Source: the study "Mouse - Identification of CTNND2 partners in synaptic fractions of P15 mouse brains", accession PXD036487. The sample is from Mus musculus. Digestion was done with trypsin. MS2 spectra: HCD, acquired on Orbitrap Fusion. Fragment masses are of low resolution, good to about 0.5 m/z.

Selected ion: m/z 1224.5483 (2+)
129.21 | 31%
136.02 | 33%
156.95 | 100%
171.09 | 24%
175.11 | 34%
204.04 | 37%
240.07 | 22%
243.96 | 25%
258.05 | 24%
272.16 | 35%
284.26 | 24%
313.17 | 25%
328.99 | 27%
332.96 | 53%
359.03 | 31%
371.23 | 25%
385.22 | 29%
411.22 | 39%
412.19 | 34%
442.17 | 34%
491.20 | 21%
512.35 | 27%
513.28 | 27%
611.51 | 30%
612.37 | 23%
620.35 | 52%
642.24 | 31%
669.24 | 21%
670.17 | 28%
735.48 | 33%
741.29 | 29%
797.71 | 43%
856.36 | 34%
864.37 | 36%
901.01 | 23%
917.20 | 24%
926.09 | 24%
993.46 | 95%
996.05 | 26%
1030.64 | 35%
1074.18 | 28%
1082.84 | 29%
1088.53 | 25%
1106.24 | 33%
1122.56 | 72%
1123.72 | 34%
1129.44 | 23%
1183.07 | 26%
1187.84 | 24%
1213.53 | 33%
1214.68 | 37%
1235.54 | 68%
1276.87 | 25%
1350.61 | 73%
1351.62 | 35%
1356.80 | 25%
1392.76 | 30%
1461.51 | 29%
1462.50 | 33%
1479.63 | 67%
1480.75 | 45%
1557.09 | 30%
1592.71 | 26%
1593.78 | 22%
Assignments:
m/z 171.09: b2
m/z 175.11: y1
m/z 284.26: b3
m/z 491.20: y5
m/z 612.37: b6
m/z 620.35: y6
m/z 735.48: y7
m/z 741.29: b7
m/z 856.36: b8
m/z 864.37: y8
m/z 993.46: y9
m/z 1074.18: y19-H2O++
m/z 1082.84: y19++
m/z 1122.56: y10
m/z 1123.72: y10 isotope
m/z 1213.53: b11
m/z 1235.54: y11
m/z 1350.61: y12
m/z 1351.62: y12 isotope
m/z 1461.51: y13-H2O
m/z 1479.63: y13
m/z 1480.75: y13 isotope
m/z 1592.71: y14
m/z 1593.78: y14 isotope
Candidate sequences:
1. VAIQEAEDLEDLEEEDEGTSAR - 99%
Mods: none; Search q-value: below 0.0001; Protein: La-related protein 6 (Larp6, Q8BN59); Protein positions: 20-41; Protein's organism: Mus musculus; Precursor neutral mass: 2447.082 Da; Residues the ladder does not order: V1-A2, Q4-A6, G18-A21